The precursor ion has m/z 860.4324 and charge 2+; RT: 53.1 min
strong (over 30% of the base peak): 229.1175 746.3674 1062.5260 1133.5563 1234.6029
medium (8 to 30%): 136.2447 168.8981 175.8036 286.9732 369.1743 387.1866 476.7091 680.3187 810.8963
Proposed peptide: VEGTVTADQVNEAMKK
Probability correct: 90%
Runners-up: none found
Elemental formula: C71H122N20O27S
Precursor mass error: -0.4 ppm
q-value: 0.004
Protein match: Glyceraldehyde-3-phosphate dehydrogenase (gap, A0A4P9CD46)
Position in protein: 251-266
Taxon: Eubacterium maltosivorans
Observed mass: 1718.850 Da
Cleavage: one end was not made by the enzyme
Labelled peaks: 229.12 [b2], 369.17 [b4-H2O], 387.19 [b4], 746.37 [y14²⁺], 810.90 [y15²⁺], 1062.53 [y9], 1133.56 [y10], 1234.60 [y11]

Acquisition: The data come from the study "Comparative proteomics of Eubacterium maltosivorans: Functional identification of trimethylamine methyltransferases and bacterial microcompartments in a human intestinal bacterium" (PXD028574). Organism: Eubacterium maltosivorans. Cell pellets were sonicated, reduced (DTT), denatured (urea), alkylated (acrylamide), cleaned up by PAC on speedbeads, trypsin-digested overnight; peptides analysed by nanoLC-MS/MS on an Orbitrap Exploris 480. Sample conditions: material: cells; medium: basal medium with 2.5 g/L peptone and 2.5 g/L yeast extract; treatment: betaine; dose: 20 mM; time: late exponential phase. The peptides come from proteins digested with trypsin. MS instrument: Orbitrap Exploris 480 | fragmentation: HCD.